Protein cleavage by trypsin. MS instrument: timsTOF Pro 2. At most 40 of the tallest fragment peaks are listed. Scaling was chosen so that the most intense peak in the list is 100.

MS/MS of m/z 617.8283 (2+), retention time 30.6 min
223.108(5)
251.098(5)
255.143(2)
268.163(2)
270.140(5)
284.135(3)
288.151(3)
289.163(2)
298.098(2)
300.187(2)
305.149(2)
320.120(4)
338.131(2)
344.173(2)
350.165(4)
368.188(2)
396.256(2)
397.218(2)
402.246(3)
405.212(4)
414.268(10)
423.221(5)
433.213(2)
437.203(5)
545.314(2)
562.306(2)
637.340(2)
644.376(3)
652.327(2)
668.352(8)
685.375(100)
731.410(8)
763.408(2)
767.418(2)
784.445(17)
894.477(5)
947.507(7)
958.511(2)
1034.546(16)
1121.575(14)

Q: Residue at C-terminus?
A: Arginine, symbol R.

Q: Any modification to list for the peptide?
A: Negative.

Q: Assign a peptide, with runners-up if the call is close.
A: ISSYVPWINR
Confidence: confident

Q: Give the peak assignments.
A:
ion	m/z
b3-H2O	270.140
b3	288.151
y2	289.163
y3	402.246
b4-H2O	433.213
int SSYV	437.203
y5-NH3	668.352
y5	685.375
y6-NH3	767.418
y6	784.445
y7	947.507
y8	1034.546
y9	1121.575